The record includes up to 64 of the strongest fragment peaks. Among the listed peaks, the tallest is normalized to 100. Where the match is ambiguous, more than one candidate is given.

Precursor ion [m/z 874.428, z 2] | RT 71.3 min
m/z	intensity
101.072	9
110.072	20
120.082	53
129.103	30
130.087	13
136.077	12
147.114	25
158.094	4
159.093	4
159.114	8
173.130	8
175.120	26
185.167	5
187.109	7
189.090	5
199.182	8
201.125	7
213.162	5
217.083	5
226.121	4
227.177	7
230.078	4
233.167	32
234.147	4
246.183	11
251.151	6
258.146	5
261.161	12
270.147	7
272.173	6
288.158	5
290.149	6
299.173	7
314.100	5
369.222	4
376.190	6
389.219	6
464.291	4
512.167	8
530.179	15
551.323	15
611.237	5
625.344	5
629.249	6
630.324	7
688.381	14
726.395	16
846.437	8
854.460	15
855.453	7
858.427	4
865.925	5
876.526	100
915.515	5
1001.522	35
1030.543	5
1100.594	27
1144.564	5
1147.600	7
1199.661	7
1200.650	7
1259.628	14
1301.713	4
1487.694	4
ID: FLDNNNDNIHSFAVK - 99%
Mods: none
Calculated monoisotopic mass: 1746.8325 Da
Bond coverage: 10 of 14
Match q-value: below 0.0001
Order not shown by the fragments: F1-L2, N8-I9, F12-A13
Fragment assignments:
y1	147.11
y2	246.18
y4	464.29
y5	551.32
y6	688.38
y8	915.52
y9	1030.54
y10	1144.56
y13	1487.69
b2	261.16
b3	376.19
y1-H2O	129.10
y1-NH3	130.09
a2	233.17
prec-NH3^2	865.93
immonium H	110.07
immonium F	120.08

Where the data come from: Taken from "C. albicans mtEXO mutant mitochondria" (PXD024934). The sample was taken from Candida albicans. Sample details: material: isolated mitochondria; extract: FASP trypsin digest. The peptides come from proteins digested with trypsin. Recorded with HCD fragmentation (instrument: LTQ Orbitrap Elite).